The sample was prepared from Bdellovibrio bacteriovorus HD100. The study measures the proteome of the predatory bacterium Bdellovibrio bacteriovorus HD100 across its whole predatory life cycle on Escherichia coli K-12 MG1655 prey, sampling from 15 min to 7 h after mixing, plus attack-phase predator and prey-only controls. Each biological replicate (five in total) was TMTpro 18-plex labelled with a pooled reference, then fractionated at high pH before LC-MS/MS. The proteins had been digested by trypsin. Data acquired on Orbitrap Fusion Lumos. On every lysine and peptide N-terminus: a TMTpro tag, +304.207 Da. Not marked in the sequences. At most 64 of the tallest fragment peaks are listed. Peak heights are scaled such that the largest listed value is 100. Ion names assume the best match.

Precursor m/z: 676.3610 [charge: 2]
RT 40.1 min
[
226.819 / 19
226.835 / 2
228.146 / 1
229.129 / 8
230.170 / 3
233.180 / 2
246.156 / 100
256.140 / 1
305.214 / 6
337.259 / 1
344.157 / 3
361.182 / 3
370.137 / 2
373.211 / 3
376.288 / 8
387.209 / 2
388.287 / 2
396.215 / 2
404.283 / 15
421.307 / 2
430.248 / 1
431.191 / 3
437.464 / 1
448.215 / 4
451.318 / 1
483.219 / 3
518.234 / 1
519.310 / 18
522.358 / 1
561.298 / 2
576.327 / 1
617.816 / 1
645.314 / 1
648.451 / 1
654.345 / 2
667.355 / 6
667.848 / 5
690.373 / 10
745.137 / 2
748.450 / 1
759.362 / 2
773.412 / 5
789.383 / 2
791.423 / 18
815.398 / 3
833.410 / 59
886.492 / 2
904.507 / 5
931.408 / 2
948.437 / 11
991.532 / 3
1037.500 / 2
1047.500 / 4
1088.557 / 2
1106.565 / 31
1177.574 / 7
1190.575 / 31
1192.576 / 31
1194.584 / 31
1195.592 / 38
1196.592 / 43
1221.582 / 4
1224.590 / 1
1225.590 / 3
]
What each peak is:
ion	m/z
y2	246.156
y8	833.410
b8	1106.565
b2	519.310
b5	791.423
b1	404.283
y9	948.437
b4	690.373
a1	376.288
y2-NH3	229.129
intact tag	305.214
prec-H2O^2	667.355
b6	904.507
prec-NH3^2	667.848
b5-H2O	773.412
y4	448.215
y3	361.182
y3-NH3	344.157
y8-H2O	815.398
y4-NH3	431.191
b7	991.532
y9-NH3	931.408
b8-H2O	1088.557
y5	561.298
b6-H2O	886.492
y7-NH3	759.362
y6-NH3	645.314
b3	576.327
y2-H2O	228.146
Top hit: VDGNTISDAR
Posterior probability: 0.99
Could also be: none
Formula: C49[13C]7H95N15[15N]2O21
Calculated monoisotopic mass: 1350.7064 Da
Error: +0.8 ppm
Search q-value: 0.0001
Residues the ladder does not order: A9-R10